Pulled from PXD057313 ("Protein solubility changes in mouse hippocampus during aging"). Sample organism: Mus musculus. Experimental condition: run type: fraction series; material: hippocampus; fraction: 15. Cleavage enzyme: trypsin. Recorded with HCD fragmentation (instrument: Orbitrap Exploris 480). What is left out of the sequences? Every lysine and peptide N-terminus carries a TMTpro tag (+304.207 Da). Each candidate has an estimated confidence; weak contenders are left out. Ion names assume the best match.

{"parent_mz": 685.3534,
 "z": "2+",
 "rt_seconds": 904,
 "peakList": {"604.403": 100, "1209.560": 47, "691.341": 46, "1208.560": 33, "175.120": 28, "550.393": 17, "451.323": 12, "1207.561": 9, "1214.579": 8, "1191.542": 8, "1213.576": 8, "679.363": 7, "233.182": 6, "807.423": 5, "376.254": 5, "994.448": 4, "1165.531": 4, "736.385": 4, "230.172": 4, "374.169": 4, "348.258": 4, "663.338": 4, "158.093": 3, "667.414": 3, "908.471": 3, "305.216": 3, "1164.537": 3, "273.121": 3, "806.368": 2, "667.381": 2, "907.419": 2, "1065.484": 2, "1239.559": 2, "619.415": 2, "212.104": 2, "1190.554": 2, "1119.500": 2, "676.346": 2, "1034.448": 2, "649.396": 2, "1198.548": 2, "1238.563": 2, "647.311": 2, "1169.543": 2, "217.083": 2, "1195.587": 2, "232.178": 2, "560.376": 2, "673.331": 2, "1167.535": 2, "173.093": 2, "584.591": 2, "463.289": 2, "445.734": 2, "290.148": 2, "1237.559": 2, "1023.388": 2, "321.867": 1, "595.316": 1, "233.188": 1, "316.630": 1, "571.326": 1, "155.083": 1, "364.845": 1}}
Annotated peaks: 158.093 is y(1)-NH3 | 175.120 is y(1) | 273.121 is y(2)-NH3 | 290.148 is y(2) | 305.216 is whole tag | 348.258 is a(1) | 374.169 is y(3)-NH3 | 376.254 is b(1) | 463.289 is b(2) | 673.331 is y(7)-H2O | 676.346 is precursor-H2O++ | 679.363 is b(4) | 691.341 is y(7) | 736.385 is b(5) | 806.368 is y(8) | 807.423 is b(6) | 907.419 is y(9) | 908.471 is b(7) | 994.448 is y(10) | 1195.587 is b(10)
Best match: ASTDGATATDR [confident, 99%]
Calculated mass: 1368.6806 Da; Intensity explained: 29%; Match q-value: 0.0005; Protein match: Zinc finger CCCH domain-containing protein 4 (Zc3h4, Q6ZPZ3); Location: 1205-1215; Precursor neutral mass: 1368.692 Da; Stretches of unproven order: A8-T9